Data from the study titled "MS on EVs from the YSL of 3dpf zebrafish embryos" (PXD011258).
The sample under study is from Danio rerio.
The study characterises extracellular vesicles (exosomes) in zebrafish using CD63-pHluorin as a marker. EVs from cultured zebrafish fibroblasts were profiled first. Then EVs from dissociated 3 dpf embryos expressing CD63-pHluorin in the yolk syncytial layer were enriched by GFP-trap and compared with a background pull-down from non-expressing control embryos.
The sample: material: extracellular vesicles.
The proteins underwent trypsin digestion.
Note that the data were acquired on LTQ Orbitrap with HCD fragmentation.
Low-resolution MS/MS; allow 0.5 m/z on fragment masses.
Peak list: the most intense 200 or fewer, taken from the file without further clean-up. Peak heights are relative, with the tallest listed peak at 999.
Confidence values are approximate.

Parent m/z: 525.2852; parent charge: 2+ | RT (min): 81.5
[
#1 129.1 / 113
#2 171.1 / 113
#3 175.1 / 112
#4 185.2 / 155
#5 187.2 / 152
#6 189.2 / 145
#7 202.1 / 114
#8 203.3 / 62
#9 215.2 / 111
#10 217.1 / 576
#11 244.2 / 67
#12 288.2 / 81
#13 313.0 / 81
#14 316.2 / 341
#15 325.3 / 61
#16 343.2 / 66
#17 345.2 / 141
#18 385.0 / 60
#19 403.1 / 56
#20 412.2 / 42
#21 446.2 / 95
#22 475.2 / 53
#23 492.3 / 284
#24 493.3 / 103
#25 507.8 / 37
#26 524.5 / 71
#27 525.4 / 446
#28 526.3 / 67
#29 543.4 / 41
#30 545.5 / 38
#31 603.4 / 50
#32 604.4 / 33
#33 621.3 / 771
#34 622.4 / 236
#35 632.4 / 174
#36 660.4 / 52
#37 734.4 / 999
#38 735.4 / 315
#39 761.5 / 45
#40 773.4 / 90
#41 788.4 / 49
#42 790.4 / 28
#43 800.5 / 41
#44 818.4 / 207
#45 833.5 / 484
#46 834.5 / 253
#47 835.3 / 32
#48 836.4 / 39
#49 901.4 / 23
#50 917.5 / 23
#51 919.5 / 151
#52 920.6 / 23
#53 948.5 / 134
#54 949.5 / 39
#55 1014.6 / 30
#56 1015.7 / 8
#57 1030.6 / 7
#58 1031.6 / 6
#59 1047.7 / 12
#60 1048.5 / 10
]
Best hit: TDVIEFGLR
Est. probability: 99%
Other contenders: none
PTMs: none | Chemical formula: C47H76N12O15 | Mass error: +0.5 ppm | Cleavages seen: 7 of 8 | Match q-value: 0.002 | Observed mass: 1048.556 Da | Order taken from the database: G7-L8
What each peak is: 734.4 is y6, 621.3 is y5, 217.1 is b2, 833.5 is y7, 316.2 is b3, 735.4 is y6 13C, 492.3 is y4, 834.5 is y7 13C, 622.4 is y5 13C, 189.2 is a2, 345.2 is y3, 948.5 is y8, 175.1 is y1, 493.3 is y4 13C, 288.2 is y2 or a3, 603.4 is y5-H2O, 412.2 is b4-NH3, 949.5 is y8 13C